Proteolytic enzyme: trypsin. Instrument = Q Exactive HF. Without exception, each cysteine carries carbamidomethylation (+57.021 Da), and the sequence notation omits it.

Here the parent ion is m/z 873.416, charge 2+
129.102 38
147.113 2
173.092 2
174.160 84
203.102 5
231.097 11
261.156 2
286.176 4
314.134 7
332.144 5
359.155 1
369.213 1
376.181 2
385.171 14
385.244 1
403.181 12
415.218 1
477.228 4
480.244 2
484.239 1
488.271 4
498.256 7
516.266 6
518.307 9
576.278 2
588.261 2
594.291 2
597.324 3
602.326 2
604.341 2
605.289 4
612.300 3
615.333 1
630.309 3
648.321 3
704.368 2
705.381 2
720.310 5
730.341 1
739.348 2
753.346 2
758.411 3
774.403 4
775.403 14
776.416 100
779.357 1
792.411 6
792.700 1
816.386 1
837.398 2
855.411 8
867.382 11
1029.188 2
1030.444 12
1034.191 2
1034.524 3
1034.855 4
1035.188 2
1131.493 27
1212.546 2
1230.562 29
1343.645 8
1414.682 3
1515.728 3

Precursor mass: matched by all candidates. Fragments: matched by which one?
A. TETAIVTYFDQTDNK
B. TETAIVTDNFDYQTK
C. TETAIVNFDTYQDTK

TETAIVTYFDQTDNK, option A.

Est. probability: 99%
Assignments: y1-18 = 129.102 | y1 = 147.113 | a2 = 203.102 | b2 = 231.097 | y2 = 261.156 | int TAI = 286.176 | b3-18 = 314.134 | b3 = 332.144 | y3-17 = 359.155 | y3 = 376.181 | b4-18 = 385.171 | int TAIV = 385.244 | b4 = 403.181 | int ETAI = 415.218 | y4 = 477.228 | a5 = 488.271 | b5-18 = 498.256 | b5 = 516.266 | y5-17 = 588.261 | b6-18 = 597.324 | y5 = 605.289 | b6 = 615.333 | y6 = 720.310 | y7 = 867.382 | y8 = 1030.444 | y9 = 1131.493 | y10-18 = 1212.546 | y10 = 1230.562 | y11 = 1343.645 | y12 = 1414.682 | y13 = 1515.728